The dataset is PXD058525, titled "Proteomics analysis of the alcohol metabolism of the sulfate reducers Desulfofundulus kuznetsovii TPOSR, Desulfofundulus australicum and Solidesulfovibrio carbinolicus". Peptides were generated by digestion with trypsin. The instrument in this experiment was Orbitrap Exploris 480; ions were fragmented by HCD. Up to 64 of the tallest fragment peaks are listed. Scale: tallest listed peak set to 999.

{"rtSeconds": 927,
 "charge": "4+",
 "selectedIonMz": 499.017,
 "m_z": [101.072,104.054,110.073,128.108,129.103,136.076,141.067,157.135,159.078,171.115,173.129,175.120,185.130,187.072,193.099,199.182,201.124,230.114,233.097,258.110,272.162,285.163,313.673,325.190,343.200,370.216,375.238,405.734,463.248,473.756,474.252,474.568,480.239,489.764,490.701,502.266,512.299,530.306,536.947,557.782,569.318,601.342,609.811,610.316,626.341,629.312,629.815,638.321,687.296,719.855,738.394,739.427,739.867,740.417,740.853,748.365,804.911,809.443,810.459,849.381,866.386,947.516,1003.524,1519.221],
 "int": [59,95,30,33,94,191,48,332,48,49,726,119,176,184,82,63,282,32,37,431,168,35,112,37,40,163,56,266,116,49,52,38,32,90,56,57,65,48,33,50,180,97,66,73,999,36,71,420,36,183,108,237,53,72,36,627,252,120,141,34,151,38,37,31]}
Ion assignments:
* 175.120 = y1 +R
* 530.306 = y4 +QNL
* 601.342 = y5 +A
* 809.443 = y7 +AH
* 473.756 = y8^2 +H
* 1003.524 = y9 +G
* 502.266 = y9^2
* 609.811 = y11^2 +SQ
* 638.321 = y12^2 +G
* 719.855 = y13^2 +Y
* 480.239 = y13^3
* 748.365 = y14^2 +G
* 804.911 = y15^2 +I
* 536.947 = y15^3
* 201.124 = b2 +TV
* 272.162 = b3 +A
* 512.299 = y4-H2O
* 557.782 = y10-NH3^2
* 629.312 = y12-H2O^2
* 629.815 = y12-NH3^2
* 173.129 = a2
* 157.135 = internal AI-CO
* 171.115 = internal VA
* 185.130 = internal AI
* 101.072 = imm(Q)
* 110.073 = imm(H)
* 136.076 = imm(Y)
* 610.316 = y11^2 M+1
Likeliest peptide: TVAIIGYGSQGHAHAQNLR, secure, 99%
Formula: C86H137N29O26 | Cleavages seen: 13 of 18 | Observed mass: 1992.039 Da